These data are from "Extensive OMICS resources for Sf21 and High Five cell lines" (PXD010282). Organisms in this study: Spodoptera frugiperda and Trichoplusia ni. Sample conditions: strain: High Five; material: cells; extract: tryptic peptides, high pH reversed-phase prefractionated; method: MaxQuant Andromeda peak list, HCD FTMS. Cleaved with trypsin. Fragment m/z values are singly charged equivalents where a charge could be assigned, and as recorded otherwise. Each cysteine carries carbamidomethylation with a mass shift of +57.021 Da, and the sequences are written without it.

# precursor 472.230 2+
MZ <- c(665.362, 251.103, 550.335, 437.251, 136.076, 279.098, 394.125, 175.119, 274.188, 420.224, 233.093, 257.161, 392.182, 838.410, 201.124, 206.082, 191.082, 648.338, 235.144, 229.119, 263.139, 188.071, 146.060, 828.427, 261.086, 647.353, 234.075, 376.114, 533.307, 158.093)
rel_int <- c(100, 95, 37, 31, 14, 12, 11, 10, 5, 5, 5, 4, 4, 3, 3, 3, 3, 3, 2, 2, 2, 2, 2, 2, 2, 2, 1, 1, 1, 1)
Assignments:
m/z 175.119: y1 +R
m/z 274.188: y2 +V
m/z 437.251: y3 +Y
m/z 550.335: y4 +I
m/z 665.362: y5 +D
m/z 828.427: y6 +Y
m/z 279.098: b2 +DY
m/z 394.125: b3 +D
m/z 158.093: y1-NH3
m/z 257.161: y2-NH3
m/z 420.224: y3-NH3
m/z 533.307: y4-NH3
m/z 647.353: y5-H2O
m/z 648.338: y5-NH3
m/z 261.086: b2-H2O
m/z 376.114: b3-H2O
m/z 251.103: a2
m/z 201.124: DI-CO internal
m/z 229.119: DI internal
m/z 235.144: YV-CO internal
m/z 263.139: YV internal
m/z 392.182: YDI internal
m/z 136.076: imm(Y)
Candidates:
1. DYDIYVR (confidence 65%)
2. DYDLYVR (confidence 30%)
I/L variants: identical fragment masses.
Neutral mass: 942.445 Da